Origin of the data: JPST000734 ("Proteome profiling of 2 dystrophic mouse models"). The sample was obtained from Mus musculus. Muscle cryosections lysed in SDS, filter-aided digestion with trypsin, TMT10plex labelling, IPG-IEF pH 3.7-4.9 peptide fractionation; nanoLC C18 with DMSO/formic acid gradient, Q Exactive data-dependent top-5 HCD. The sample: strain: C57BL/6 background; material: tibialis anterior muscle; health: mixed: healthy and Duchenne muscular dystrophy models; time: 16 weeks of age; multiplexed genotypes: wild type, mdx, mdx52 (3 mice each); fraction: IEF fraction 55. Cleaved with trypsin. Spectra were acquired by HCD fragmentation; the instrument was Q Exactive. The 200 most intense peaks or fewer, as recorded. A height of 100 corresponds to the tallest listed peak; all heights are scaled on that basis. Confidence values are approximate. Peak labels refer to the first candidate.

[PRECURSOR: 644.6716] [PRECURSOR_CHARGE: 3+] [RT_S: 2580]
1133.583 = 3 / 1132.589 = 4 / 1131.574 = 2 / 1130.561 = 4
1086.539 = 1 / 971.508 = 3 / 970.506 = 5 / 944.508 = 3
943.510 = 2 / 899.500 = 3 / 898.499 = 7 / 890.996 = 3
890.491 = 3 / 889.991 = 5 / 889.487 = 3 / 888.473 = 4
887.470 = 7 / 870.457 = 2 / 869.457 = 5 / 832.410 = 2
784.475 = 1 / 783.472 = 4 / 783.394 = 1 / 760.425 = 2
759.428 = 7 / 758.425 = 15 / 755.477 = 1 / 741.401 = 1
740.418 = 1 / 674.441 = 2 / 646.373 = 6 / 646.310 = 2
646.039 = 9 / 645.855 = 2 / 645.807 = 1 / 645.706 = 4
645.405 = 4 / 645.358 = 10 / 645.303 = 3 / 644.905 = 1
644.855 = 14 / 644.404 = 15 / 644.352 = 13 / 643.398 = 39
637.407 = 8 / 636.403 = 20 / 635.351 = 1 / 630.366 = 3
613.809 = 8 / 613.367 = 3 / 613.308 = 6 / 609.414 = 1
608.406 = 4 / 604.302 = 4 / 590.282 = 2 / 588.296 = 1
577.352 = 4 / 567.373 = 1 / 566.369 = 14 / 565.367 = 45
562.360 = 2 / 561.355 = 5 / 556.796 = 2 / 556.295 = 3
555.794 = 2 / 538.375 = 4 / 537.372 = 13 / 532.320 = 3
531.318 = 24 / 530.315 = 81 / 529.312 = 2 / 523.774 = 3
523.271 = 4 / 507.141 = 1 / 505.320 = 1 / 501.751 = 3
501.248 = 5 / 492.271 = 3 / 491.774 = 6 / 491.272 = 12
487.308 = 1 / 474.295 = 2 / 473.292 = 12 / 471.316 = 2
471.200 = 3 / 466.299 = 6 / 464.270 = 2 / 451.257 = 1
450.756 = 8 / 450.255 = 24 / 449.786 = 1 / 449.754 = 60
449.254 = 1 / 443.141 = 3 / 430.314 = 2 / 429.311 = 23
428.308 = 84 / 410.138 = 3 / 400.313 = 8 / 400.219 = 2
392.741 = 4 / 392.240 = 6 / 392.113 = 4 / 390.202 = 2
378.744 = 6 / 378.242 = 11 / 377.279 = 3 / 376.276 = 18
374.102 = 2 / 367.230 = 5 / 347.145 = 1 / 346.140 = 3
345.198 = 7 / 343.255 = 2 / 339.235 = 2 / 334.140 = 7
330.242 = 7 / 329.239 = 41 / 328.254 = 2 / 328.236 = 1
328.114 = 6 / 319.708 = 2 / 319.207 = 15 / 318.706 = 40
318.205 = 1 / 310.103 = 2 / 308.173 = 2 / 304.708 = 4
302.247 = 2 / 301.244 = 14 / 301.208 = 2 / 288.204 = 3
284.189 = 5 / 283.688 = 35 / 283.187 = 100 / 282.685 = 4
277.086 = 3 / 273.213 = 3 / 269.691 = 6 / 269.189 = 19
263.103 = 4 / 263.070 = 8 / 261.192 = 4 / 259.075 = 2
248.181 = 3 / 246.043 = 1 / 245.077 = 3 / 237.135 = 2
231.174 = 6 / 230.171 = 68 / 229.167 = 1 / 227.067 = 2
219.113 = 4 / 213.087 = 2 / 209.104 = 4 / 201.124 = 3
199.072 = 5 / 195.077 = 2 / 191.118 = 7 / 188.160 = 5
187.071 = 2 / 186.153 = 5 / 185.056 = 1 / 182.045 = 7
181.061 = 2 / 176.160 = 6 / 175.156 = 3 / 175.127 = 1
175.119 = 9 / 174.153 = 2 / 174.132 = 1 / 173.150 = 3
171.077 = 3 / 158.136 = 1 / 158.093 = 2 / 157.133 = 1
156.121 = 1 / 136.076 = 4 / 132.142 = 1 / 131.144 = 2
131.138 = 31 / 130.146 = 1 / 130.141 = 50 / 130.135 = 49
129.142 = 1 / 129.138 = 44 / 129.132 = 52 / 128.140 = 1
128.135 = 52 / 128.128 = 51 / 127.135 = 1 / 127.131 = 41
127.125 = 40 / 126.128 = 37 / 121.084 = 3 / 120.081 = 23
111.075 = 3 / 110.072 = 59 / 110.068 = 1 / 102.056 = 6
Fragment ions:
- 102.056: Imm-E
- 110.072: Imm-H
- 111.075: Imm-H isotope
- 120.081: Imm-F
- 121.084: Imm-F isotope
- 126.128: reporter ion
- 127.125: reporter ion
- 127.131: reporter ion
- 127.135: reporter ion
- 128.128: reporter ion
- 128.135: reporter ion
- 128.140: reporter ion
- 129.132: reporter ion
- 129.138: reporter ion
- 129.142: reporter ion
- 130.135: reporter ion
- 130.141: reporter ion
- 130.146: reporter ion
- 131.138: reporter ion
- 131.144: reporter ion
- 132.142: reporter ion isotope
- 191.118: AF-CO internal
- 209.104: HA internal
- 219.113: AF internal
- 227.067: ED-H2O internal
- 230.171: cleaved tag
- 231.174: cleaved tag isotope
- 237.135: VH internal
- 245.077: ED internal
- 259.075: M[Oxidation]E-H2O internal
- 263.070: DM[Oxidation] internal
- 263.103: FD internal
- 277.086: M[Oxidation]E internal
- 283.187: b3²⁺
- 283.688: b3²⁺ isotope
- 284.189: b3²⁺ 2nd isotope
- 301.244: a1
- 302.247: a1 isotope
- 308.173: VHA internal
- 318.706: b4²⁺
- 319.207: b4²⁺ isotope
- 319.708: b4²⁺ 2nd isotope
- 329.239: b1
- 330.242: b1 isotope
- 334.140: AFD internal
- 374.102: DM[Oxidation]E-H2O internal
- 376.276: y1
- 377.279: y1 isotope
- 392.113: DM[Oxidation]E internal
- 392.240: b5²⁺
- 392.741: b5²⁺ isotope
- 400.313: a2
- 410.138: FDM[Oxidation] internal
- 428.308: b2
- 429.311: b2 isotope
- 430.314: b2 2nd isotope
- 449.754: b6²⁺
- 450.255: b6²⁺ isotope
- 450.756: b6²⁺ 2nd isotope
- 451.257: b6²⁺ 3rd isotope
- 471.200: HAFD internal
- 473.292: y2
- 474.295: y2 isotope
- 507.141: DM[Oxidation]ED internal
- 523.271: b7²⁺
- 523.774: b7²⁺ isotope
- 530.315: y3
- 531.318: y3 isotope
- 532.320: y3 2nd isotope
- 537.372: a3
- 538.375: a3 isotope
- 565.367: b3
- 566.369: b3 isotope
- 567.373: b3 2nd isotope
- 608.406: a4
- 609.414: a4 isotope
- 636.403: b4
- 637.407: b4 isotope
- 740.418: y5-H2O
- 741.401: y5-NH3
- 755.477: a5
- 758.425: y5
- 759.428: y5 isotope
- 760.425: y5 2nd isotope
- 783.472: b5
- 784.475: b5 isotope
- 869.457: y6-H2O
- 870.457: y6-H2O isotope
- 887.470: y6
- 888.473: y6 isotope
- 898.499: b6
- 899.500: b6 isotope
- 970.506: y7-CH4SO
- 971.508: y7-CH4SO isotope
Top candidate: [TMT6plex]-VVHAFDM[Oxidation]EDLGD[Dehydrated]K[TMT6plex], 0.90
PTMs: a TMT 6/10/11-plex tag on the N-terminus, oxidation on M7, dehydration on D12 and a TMT 6/10/11-plex tag on K13
Precursor mass error: +3.4 ppm
Explained intensity: 77%
Bonds covered: 11 of 12
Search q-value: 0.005
Source protein: CDGSH iron-sulfur domain-containing protein 1 (Cisd1, Q91WS0)
Protein positions: 56-68
Taxon: Mus musculus
Measured neutral mass: 1930.993 Da
Stretches of unproven order: D9-L10